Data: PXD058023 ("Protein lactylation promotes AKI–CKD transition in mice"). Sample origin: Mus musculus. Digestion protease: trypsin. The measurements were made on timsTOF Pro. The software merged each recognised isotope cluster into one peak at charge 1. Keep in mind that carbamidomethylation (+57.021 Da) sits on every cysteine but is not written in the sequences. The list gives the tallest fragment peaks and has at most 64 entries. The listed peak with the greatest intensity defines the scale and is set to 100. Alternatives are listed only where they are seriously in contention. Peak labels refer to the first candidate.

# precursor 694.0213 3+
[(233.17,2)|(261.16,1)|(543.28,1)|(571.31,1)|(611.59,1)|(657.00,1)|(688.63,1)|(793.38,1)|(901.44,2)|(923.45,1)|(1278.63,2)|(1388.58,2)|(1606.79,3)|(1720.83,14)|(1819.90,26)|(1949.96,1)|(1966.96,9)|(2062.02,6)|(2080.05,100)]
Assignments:
793.38  y6
1606.79  y12
1720.83  y13
1819.90  y14
1966.96  y15
261.16  b2
901.44  y14-H2O++
233.17  a2
2080.05  parent
543.28  VNK(hib)D internal
Sequences that fit:
- IFVNK(hib)DLHSFNEDFLR [outside chance]
Neutral mass: 2079.042 Da